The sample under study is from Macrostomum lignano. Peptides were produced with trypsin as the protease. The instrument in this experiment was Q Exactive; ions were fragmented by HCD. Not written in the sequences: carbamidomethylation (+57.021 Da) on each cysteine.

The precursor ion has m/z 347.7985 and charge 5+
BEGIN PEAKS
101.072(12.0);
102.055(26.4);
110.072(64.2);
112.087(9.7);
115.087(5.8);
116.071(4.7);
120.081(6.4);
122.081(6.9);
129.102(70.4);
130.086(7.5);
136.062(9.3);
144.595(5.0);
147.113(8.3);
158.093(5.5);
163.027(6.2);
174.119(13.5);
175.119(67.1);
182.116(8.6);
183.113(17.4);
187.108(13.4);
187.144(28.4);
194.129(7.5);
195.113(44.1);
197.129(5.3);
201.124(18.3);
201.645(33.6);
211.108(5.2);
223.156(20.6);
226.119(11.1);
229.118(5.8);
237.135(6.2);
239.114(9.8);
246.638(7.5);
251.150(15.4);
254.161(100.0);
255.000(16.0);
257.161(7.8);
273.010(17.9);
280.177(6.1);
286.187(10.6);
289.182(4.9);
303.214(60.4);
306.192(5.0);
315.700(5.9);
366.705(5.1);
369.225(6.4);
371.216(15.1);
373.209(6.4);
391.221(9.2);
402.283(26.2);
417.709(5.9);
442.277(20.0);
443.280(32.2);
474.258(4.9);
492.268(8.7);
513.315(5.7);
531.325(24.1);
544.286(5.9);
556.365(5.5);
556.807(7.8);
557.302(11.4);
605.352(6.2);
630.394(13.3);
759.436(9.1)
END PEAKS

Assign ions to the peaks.
175.119 (y1), 303.214 (y2), 402.283 (y3), 201.645 (y3 2+), 531.325 (y4), 630.394 (y5), 315.700 (y5 2+), 759.436 (y6), 254.161 (b2), 391.221 (b3), 492.268 (b4), 246.638 (b4 2+), 605.352 (b5), 158.093 (y1-NH3), 286.187 (y2-NH3), 513.315 (y4-H2O), 257.161 (y4-H2O 2+), 371.216 (y6-H2O 2+), 556.807 (y9-H2O 2+), 557.302 (y9-NH3 2+), 237.135 (b2-NH3), 373.209 (b3-H2O), 187.108 (b3-H2O 2+), 474.258 (b4-H2O), 544.286 (b9-H2O 2+), 201.124 (internal-EV-CO), 211.108 (internal-EV-H2O), 229.118 (internal-EV), 239.114 (internal-HT), 101.072 (immonium Q), 102.055 (immonium E), 110.072 (immonium H), 112.087 (immonium R-NH3)

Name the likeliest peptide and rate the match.
RPHTIQDKEVEVKR, 99%

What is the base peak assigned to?
The ion b2 accounts for m/z 254.161: the first 2 residues (RP), charge 1+.

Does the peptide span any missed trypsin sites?
2 found, after K8 and K13.

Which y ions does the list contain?
y1, y2, y3, y4, y5 and y6.